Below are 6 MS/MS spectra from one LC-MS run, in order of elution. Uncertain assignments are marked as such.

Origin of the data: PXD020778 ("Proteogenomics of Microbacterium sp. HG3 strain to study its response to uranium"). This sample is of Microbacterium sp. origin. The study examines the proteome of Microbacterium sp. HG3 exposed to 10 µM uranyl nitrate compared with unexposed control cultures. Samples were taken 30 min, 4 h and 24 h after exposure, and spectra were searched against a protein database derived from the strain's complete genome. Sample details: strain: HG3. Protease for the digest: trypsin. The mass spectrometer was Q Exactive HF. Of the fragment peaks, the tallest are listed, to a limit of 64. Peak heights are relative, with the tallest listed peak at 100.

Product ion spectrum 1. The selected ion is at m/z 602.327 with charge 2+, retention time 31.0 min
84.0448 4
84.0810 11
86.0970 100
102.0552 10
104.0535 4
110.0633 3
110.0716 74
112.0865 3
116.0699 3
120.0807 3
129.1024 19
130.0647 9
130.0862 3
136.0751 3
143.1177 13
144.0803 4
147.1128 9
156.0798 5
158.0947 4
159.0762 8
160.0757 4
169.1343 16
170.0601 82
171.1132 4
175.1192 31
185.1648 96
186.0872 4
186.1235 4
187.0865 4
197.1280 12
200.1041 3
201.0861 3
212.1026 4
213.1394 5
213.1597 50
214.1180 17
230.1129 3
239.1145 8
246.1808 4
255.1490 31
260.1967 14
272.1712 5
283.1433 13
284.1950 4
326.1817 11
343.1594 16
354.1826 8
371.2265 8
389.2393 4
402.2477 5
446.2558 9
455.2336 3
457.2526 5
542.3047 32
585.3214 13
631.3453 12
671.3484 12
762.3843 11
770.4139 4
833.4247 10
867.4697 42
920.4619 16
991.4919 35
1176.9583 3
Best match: no reliable match

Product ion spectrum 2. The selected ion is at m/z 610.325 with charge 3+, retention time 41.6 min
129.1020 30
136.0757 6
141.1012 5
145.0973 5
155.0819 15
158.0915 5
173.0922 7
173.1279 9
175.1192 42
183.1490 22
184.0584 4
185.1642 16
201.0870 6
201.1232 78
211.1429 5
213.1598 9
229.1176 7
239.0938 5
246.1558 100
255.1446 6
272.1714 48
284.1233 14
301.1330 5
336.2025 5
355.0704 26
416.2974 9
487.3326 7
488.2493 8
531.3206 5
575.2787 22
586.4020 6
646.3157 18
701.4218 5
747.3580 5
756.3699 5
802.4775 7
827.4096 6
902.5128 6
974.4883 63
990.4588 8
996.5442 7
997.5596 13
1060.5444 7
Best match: VVHYWAAEATDVAIRK, probability 0.90
Assignments:
y1-18: 129.1020
imm(Y): 136.0757
b3: 336.2025
y3: 416.2974
y4: 487.3326
y5: 586.4020
y6: 701.4218
b6: 756.3699
y7: 802.4775
b7: 827.4096

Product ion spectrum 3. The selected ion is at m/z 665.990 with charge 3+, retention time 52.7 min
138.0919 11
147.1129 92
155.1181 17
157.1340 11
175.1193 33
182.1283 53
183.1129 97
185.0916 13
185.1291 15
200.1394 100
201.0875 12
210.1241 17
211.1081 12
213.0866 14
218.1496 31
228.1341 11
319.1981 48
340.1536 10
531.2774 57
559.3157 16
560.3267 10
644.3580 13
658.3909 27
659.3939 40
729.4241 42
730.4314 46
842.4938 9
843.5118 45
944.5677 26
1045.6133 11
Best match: unidentified

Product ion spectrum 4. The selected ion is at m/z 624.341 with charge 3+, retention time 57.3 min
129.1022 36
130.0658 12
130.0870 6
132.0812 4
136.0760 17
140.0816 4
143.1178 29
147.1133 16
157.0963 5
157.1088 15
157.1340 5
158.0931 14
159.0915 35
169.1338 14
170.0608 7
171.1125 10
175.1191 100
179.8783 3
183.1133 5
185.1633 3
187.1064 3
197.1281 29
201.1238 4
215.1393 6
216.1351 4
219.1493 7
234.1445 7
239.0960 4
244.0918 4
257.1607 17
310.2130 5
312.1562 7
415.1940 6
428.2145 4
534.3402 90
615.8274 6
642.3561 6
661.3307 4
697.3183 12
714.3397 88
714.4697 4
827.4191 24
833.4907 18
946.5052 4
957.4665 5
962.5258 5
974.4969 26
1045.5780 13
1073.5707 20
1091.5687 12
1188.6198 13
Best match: no confident match

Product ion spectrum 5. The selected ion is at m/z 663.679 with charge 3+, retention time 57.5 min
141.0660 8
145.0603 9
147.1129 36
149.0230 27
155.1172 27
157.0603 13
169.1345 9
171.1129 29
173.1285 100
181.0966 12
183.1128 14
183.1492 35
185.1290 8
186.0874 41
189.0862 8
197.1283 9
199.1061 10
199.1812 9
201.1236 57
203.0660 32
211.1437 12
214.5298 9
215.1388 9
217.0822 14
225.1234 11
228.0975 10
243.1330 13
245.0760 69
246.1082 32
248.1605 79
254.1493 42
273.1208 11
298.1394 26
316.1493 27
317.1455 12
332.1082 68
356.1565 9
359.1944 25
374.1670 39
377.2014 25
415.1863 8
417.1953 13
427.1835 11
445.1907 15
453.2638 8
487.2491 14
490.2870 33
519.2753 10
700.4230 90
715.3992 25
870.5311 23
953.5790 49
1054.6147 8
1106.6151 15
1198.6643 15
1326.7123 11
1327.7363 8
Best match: not identified

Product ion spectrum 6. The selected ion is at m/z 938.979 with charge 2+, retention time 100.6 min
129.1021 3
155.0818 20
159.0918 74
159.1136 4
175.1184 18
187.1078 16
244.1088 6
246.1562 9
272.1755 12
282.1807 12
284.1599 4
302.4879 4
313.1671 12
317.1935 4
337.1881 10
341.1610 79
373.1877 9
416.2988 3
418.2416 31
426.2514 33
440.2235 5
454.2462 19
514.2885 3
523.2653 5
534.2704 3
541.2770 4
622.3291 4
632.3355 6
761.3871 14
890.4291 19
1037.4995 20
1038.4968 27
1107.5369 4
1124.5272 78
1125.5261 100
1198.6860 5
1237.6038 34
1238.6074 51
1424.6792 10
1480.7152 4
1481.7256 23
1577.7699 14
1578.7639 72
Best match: VSIPGWISFEQVDTAAR via the M+1 peak, probability 0.40
Assignments:
imm(W): 159.0918
a2: 159.1136
y1: 175.1184
b2: 187.1078
y2: 246.1562
b3-18: 282.1807
y3: 317.1935
int(PGW): 341.1610
y4: 418.2416
int(IPGW): 454.2462
int(WISF): 534.2704
int(PGWIS): 541.2770
b6-18: 622.3291
y6: 632.3355